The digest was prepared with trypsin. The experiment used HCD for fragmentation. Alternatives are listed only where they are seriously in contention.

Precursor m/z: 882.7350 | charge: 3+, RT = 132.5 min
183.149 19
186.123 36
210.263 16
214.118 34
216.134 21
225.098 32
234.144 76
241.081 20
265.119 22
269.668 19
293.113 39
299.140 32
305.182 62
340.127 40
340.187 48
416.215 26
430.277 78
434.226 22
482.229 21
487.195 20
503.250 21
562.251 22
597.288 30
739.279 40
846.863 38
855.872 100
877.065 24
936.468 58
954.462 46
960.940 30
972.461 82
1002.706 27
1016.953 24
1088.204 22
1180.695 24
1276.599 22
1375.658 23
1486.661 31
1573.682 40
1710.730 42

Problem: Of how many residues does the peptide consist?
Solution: It has 22 residues.

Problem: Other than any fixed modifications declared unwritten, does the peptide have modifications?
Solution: No, nothing to report.

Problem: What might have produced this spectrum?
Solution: HSDFHDLRDITEEDPLEYEASK, 0.99

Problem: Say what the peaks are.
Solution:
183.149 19 ?
186.123 36 ?
210.263 16 ?
214.118 34 ?
216.134 21 y2-H2O+
225.098 32 b2+
234.144 76 y2+
241.081 20 ?
265.119 22 internal EY-CO
269.668 19 ?
293.113 39 internal EY
299.140 32 ?
305.182 62 y3+
340.127 40 b3+
340.187 48 internal PLE
416.215 26 y4-H2O+
430.277 78 ?
434.226 22 y4+
482.229 21 ?
487.195 20 b4+
503.250 21 internal PLEY
562.251 22 b9++
597.288 30 y5+
739.279 40 b6+
846.863 38 b14-H2O++
855.872 100 b14++
877.065 24 prec-NH3+++
936.468 58 y8+
954.462 46 y16++
960.940 30 b16++
972.461 82 ?
1002.706 27 ?
1016.953 24 b17-NH3++
1088.204 22 ?
1180.695 24 ?
1276.599 22 ?
1375.658 23 ?
1486.661 31 ?
1573.682 40 ?
1710.730 42 b14+

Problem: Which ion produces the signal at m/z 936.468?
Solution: m/z 936.468 is assigned as y8+, that is, the last 8 residues (PLEYEASK), charge 1+.